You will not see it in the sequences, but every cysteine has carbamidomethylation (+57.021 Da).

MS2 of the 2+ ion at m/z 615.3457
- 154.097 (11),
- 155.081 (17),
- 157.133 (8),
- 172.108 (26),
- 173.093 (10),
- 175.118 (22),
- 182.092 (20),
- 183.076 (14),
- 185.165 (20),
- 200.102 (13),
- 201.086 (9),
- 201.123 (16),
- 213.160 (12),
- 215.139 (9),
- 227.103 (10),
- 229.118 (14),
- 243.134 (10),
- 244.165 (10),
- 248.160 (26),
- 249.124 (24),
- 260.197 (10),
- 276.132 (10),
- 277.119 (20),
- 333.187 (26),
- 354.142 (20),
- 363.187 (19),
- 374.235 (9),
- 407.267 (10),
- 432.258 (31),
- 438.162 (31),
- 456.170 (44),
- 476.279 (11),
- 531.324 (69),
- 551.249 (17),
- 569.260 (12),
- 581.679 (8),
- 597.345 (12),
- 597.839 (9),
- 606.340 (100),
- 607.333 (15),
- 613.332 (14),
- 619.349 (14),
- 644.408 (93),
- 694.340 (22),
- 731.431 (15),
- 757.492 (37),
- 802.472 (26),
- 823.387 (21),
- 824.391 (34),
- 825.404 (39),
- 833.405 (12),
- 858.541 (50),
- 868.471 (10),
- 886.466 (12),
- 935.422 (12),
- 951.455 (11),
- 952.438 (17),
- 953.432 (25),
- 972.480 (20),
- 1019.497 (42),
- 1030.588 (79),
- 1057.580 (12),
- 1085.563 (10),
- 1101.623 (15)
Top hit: QAGDTLIVVGTR (99%)
Mods: none | Molecular formula: C52H92N16O18 | Precursor mass error: -0.6 ppm | Bond coverage: 9 of 11 | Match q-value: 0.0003 | From protein: RCK C-terminal domain-containing protein (aq_2028, O67822) | Position in protein: 143-154 | Specificity: one end was not made by the enzyme | Order taken from the database: G3-D4, G10-T11
Explained peaks:
- 154.097 (11) [none],
- 155.081 (17) [none],
- 157.133 (8) [none],
- 172.108 (26) [a2],
- 173.093 (10) [none],
- 175.118 (22) [y1],
- 182.092 (20) [b2-H2O],
- 183.076 (14) [b2-NH3],
- 185.165 (20) [int(IV-CO)],
- 200.102 (13) [b2],
- 201.086 (9) [none],
- 201.123 (16) [none],
- 213.160 (12) [int(IV)],
- 215.139 (9) [int(TL)],
- 227.103 (10) [none],
- 229.118 (14) [none],
- 243.134 (10) [none],
- 244.165 (10) [none],
- 248.160 (26) [none],
- 249.124 (24) [none],
- 260.197 (10) [none],
- 276.132 (10) [none],
- 277.119 (20) [none],
- 333.187 (26) [y3],
- 354.142 (20) [b4-H2O],
- 363.187 (19) [none],
- 374.235 (9) [none],
- 407.267 (10) [none],
- 432.258 (31) [y4],
- 438.162 (31) [none],
- 456.170 (44) [b5-NH3],
- 476.279 (11) [none],
- 531.324 (69) [y5],
- 551.249 (17) [none],
- 569.260 (12) [b6-NH3],
- 581.679 (8) [none],
- 597.345 (12) [none],
- 597.839 (9) [none],
- 606.340 (100) [precursor-H2O++],
- 607.333 (15) [none],
- 613.332 (14) [none],
- 619.349 (14) [none],
- 644.408 (93) [y6],
- 694.340 (22) [none],
- 731.431 (15) [none],
- 757.492 (37) [y7],
- 802.472 (26) [none],
- 823.387 (21) [none],
- 824.391 (34) [none],
- 825.404 (39) [none],
- 833.405 (12) [none],
- 858.541 (50) [y8],
- 868.471 (10) [none],
- 886.466 (12) [none],
- 935.422 (12) [none],
- 951.455 (11) [none],
- 952.438 (17) [none],
- 953.432 (25) [none],
- 972.480 (20) [none],
- 1019.497 (42) [none],
- 1030.588 (79) [y10],
- 1057.580 (12) [none],
- 1085.563 (10) [none],
- 1101.623 (15) [y11]

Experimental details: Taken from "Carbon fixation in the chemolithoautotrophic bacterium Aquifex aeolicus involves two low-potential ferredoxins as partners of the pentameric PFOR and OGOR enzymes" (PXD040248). Taxonomy: Aquifex aeolicus. Digestion of the proteins employed trypsin. Instrument: Q Exactive; fragmentation: HCD.